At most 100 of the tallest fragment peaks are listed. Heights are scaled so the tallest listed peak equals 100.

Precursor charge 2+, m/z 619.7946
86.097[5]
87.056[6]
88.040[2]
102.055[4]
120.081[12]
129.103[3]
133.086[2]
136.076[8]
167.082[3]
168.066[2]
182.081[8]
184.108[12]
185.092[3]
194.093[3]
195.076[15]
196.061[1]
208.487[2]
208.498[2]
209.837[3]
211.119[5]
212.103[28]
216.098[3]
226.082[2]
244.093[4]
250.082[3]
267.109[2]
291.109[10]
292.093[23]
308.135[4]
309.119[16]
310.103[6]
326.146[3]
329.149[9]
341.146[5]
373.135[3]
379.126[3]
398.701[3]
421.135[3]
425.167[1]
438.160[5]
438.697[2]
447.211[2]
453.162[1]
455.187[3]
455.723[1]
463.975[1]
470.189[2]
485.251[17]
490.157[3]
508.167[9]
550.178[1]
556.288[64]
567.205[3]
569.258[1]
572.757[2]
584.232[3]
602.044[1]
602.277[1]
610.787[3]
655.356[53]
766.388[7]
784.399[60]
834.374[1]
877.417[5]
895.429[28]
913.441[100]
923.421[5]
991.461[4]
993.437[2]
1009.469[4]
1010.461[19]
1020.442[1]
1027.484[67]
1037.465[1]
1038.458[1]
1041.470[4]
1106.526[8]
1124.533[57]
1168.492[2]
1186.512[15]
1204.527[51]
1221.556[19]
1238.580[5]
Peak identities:
mz,ion
87.056,a1
102.055,imm(E)
120.081,imm(F)
136.076,imm(Y)
182.081,y1
184.108,a2
194.093,b2-18
195.076,b2-17
212.103,b2
216.098,int(NE-28)
226.082,int(NE-18)
244.093,int(NE)
308.135,b3-18
309.119,b3-17
326.146,b3
329.149,y2
341.146,int(PNE)
373.135,int(NEE)
438.160,b4-17
447.211,b8-17(2+)
455.187,b4
455.723,b8(2+)
470.189,int(PNEE)
485.251,y3
556.288,y4
567.205,b5-17
569.258,int(PNEEV)
584.232,b5
610.787,parent-18(2+)
655.356,y5
766.388,y6-18
784.399,y6
895.429,y7-18
913.441,y7
1009.469,y8-18
1010.461,y8-17
1027.484,y8
1106.526,y9-18
1124.533,y9
1238.580,parent
Leading candidate: NPNEEVARFY
Match confidence: 99%
Modifications: none; Theoretical neutral mass: 1237.5728 Da; Precursor mass error: +1.5 ppm; Explained intensity: 75%

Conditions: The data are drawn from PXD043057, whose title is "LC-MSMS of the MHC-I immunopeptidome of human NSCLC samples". The biological material was derived from Homo sapiens. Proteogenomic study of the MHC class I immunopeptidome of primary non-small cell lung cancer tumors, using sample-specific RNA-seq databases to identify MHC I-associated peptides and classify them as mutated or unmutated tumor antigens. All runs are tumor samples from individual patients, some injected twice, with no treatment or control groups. Experimental condition: material: lung tumor tissue; clinical group: non-small cell lung carcinoma; extract: MHC class I immunoprecipitation (W6/32), eluted peptides. Digestion protocol: none (no protease). Note that the instrument was orbitrap.